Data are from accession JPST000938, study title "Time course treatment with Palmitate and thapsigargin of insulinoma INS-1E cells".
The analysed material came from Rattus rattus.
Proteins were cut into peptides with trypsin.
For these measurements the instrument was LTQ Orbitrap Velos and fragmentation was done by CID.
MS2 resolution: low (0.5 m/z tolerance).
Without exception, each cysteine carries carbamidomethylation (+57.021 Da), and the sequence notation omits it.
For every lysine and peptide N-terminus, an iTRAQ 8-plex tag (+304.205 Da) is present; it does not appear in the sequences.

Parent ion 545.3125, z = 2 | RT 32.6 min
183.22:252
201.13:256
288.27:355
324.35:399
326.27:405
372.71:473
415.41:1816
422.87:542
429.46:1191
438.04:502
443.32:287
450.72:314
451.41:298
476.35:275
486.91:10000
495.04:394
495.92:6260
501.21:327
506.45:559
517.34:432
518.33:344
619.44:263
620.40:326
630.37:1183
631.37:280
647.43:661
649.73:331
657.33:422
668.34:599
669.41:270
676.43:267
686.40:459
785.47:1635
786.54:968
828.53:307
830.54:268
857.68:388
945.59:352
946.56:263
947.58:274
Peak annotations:
486.91: b6++
429.46: b5++
630.37: b3-NH3
647.43: b3
857.68: b5
501.21: b2-NH3
443.32: y4
631.37: b3-NH3 iso1
619.44: a3
Peptide candidates:
#1 GREPIDV - probable
Mods: only the fixed ones
Formula: C40[13C]7H80N13[15N]O15
Mass error: -2.6 ppm
Intensity explained: 41%
Cleavages seen: 3 of 6